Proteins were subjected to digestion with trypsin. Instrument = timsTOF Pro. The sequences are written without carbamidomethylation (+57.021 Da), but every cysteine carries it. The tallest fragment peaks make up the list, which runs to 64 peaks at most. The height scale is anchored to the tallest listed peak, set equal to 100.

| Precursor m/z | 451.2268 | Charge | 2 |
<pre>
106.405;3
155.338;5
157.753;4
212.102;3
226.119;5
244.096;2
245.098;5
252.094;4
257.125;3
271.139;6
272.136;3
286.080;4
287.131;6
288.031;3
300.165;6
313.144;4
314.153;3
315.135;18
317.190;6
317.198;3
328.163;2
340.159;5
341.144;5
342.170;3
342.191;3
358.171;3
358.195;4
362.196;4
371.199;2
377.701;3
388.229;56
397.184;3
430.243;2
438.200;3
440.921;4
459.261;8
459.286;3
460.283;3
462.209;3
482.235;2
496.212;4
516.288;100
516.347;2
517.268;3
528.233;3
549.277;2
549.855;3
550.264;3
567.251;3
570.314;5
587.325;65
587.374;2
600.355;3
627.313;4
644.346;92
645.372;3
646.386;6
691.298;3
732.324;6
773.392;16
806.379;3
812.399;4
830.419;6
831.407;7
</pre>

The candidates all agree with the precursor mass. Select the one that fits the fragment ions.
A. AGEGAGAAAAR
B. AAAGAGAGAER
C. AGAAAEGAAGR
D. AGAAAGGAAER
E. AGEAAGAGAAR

A
b and y ions matched in the spectrum: 9 for A, 2 for B, 4 for C, 3 for D and 5 for E.

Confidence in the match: 99%
Peak labels:
m/z 516.288: y6
m/z 644.346: y8
m/z 587.325: y7
m/z 388.229: y4
m/z 315.135: b4
m/z 773.392: y9
m/z 459.261: y5
m/z 300.165: y3-NH3
m/z 830.419: y10
m/z 271.139: internal AGAA
m/z 317.190: y3
m/z 496.212: b7-H2O
m/z 812.399: y10-H2O
m/z 627.313: y8-NH3
m/z 567.251: b8-H2O
m/z 257.125: internal GAGA
m/z 371.199: y4-NH3